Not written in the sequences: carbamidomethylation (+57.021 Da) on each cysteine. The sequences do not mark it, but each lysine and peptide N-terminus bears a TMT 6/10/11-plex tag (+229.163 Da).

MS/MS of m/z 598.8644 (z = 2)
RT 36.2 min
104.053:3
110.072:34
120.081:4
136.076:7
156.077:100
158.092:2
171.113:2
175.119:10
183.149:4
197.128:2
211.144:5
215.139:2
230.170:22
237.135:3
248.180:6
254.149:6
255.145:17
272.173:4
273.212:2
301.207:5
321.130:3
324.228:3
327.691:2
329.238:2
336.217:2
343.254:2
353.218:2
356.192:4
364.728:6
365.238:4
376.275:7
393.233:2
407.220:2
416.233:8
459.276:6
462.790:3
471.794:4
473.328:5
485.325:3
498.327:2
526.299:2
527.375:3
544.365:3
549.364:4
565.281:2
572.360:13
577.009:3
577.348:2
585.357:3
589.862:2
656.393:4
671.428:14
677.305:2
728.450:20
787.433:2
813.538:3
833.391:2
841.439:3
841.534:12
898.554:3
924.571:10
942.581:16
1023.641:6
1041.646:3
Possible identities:
1) AGTIVGLTVH - confident, 99%
Error: +1.2 ppm
Residues the ladder does not order: G2-T3
Peaks accounted for: 110.07: imm(H) | 156.08: y_1 | 171.11: internal GL | 197.13: internal TI-H2O | 215.14: internal TI | 230.17: whole tag | 237.14: y_2-H2O | 255.15: y_2 | 273.21: a_1 | 301.21: b_1 | 356.19: y_3 | 459.28: b_3 | 526.30: y_5 | 544.37: a_4 | 572.36: b_4 | 589.86: precursor-H2O 2+ | 671.43: b_5 | 728.45: b_6 | 813.54: a_7 | 841.53: b_7 | 924.57: b_8-H2O | 942.58: b_8 | 1023.64: b_9-H2O | 1041.65: b_9

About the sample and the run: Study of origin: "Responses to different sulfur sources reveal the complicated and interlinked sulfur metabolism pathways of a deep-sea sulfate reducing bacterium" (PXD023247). Sample from Oceanidesulfovibrio marinus. Recorded for this sample: run type: fraction series; strain: CS1; material: cells. Enzymatic digestion was performed using trypsin. The peptide ions were fragmented by HCD; the mass spectrometer was Q Exactive Plus.